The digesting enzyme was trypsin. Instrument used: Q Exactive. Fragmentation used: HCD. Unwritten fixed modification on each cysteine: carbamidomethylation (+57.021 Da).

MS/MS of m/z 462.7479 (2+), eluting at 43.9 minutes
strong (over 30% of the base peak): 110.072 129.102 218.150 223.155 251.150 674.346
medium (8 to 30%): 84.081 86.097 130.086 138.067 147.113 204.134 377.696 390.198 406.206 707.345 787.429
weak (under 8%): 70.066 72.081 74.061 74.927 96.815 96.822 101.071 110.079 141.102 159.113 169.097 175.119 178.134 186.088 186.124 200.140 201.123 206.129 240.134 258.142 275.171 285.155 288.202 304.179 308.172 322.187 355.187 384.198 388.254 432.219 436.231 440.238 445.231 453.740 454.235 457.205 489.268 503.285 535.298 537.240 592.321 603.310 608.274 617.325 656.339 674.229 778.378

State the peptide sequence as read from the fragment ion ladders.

With m/z 462.7479 and charge 2+, the precursor has a neutral mass of 923.481 Da.

y series | from C-terminus | start H2O + H+ (19.018):
y1 147.113: +128.095 = K
y2 218.150: +71.037 = A
y4 390.198: +172.048 = a gap (could be D + G, in either order)
y5 489.268: +99.070 = V
y6 603.310: +114.042 = N
y7 674.346: +71.036 = A
y8 787.429: +113.083 = L/I
From: last y ion; to: whole peptide (MH+); difference: 137.06 = H

b series (read from the N-terminus; start 1.007, a proton):
b2 251.150: +250.143 = a gap (could be H + L/I, in either order)
b3 322.187: +71.037 = A
b4 436.231: +114.044 = N
b5 535.298: +99.067 = V
b6 592.321: +57.023 = G
b7 707.345: +115.024 = D
b8 778.378: +71.033 = A
How far from the last b ion to MH+ minus water? 128.10 = K

matched_peptide = HLANVGDAK; calculated_mass = 923.482 Da. The mass differences alone cannot distinguish L from I.

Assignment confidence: high
Peak annotations: imm V at 72.08 | imm K-NH3 at 84.08 | imm L/I at 86.10 | imm H at 110.07 | y1-H2O at 129.10 | y1-NH3 at 130.09 | y1 at 147.11 | internal AN at 186.09 | y2-H2O at 200.14 | y2-NH3 at 201.12 | y2 at 218.15 | a2 at 223.16 | b2 at 251.15 | internal ANV at 285.16 | b3-H2O at 304.18 | b3 at 322.19 | y4 at 390.20 | b4 at 436.23 | p-H2O^2 at 453.74 | p-NH3^2 at 454.24 | y5 at 489.27 | b5 at 535.30 | b6 at 592.32 | y6 at 603.31 | y7-H2O at 656.34 | y7 at 674.35 | b7 at 707.35 | b8 at 778.38 | y8 at 787.43